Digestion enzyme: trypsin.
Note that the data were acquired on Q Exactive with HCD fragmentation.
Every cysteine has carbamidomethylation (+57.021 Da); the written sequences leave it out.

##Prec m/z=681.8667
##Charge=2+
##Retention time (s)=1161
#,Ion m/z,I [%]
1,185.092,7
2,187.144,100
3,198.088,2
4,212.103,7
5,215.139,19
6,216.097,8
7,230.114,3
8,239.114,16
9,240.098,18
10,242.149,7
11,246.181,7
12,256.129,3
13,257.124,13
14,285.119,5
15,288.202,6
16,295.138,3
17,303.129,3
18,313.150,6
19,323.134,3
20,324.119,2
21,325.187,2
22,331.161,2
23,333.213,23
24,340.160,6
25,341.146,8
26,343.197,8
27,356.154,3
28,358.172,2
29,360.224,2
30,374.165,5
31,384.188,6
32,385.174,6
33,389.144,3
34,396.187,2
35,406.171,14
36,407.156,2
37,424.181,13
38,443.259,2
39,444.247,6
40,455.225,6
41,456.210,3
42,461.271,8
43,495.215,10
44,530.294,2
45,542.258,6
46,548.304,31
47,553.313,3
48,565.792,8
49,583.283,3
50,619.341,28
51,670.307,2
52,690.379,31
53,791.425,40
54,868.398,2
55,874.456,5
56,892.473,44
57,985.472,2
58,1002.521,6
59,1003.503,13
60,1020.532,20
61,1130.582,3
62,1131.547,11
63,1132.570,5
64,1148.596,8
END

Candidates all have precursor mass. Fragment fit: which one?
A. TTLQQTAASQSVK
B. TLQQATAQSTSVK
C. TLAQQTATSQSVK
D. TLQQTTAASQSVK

Answer: D

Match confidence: very strong
Fragment annotation: {"187.144": "a2", "198.088": "int. SQ-H2O", "212.103": "int. QT-H2O", "215.139": "b2", "216.097": "int. SQ", "230.114": "int. QT", "242.149": "int. LQ", "246.181": "y2", "257.124": "int. QQ", "285.119": "int. SQS-H2O", "303.129": "int. SQS", "313.150": "int. QTT-H2O", "325.187": "b3-H2O", "331.161": "int. QTT", "333.213": "y3", "340.160": "int. QQT-H2O", "343.197": "b3", "358.172": "int. QQT", "374.165": "int. ASQS", "443.259": "y4-H2O", "444.247": "y4-NH3", "461.271": "y4", "530.294": "y5-H2O", "548.304": "y5", "565.792": "y11-H2O²⁺", "619.341": "y6", "690.379": "y7", "791.425": "y8", "874.456": "y9-H2O", "892.473": "y9", "1002.521": "y10-H2O", "1003.503": "y10-NH3", "1020.532": "y10", "1130.582": "y11-H2O", "1148.596": "y11"}